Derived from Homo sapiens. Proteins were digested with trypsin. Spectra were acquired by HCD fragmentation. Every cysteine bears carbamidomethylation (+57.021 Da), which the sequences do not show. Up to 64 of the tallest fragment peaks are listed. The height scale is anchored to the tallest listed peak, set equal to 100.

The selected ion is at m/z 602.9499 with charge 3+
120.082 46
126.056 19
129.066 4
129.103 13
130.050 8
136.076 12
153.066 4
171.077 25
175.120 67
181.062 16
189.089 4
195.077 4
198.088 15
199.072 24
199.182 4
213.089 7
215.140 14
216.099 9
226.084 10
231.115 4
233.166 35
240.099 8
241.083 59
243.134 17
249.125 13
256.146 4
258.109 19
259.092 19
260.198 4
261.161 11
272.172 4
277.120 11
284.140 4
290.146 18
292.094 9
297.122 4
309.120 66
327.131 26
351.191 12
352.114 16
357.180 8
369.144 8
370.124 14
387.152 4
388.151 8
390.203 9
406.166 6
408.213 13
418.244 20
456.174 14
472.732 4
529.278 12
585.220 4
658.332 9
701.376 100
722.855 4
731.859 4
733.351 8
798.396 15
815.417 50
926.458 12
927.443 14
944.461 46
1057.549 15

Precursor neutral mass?
M = (m/z − 1.00728) × 3 = 1805.828 Da.

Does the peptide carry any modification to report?
Nope.

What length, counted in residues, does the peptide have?
Residues: 14.

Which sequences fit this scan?
ESQEEFLENPWKDR
How sure: secure

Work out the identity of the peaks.
175.120 = y1; 290.146 = y2; 418.244 = y3; 701.376 = y5; 351.191 = y5^2; 815.417 = y6; 408.213 = y6^2; 944.461 = y7; 472.732 = y7^2; 1057.549 = y8; 529.278 = y8^2; 731.859 = y11^2; 798.396 = y6-NH3; 926.458 = y7-H2O; 927.443 = y7-NH3; 658.332 = y10-H2O^2; 722.855 = y11-H2O^2; 199.072 = b2-H2O; 327.131 = b3-H2O; 456.174 = b4-H2O; 585.220 = b5-H2O; 189.089 = a2; 198.088 = int. SQ-H2O; 215.140 = int. LE-CO; 216.099 = int. SQ; 233.166 = int. FL-CO; 240.099 = int. QE-H2O; 241.083 = int. EE-H2O; 243.134 = int. LE; 249.125 = int. EF-CO; 256.146 = int. PW-CO; 258.109 = int. QE; 259.092 = int. EE; 261.161 = int. FL; 277.120 = int. EF; 284.140 = int. PW; 357.180 = int. LEN; 369.144 = int. QEE-H2O; 387.152 = int. QEE; 390.203 = int. EFL; 120.082 = F immonium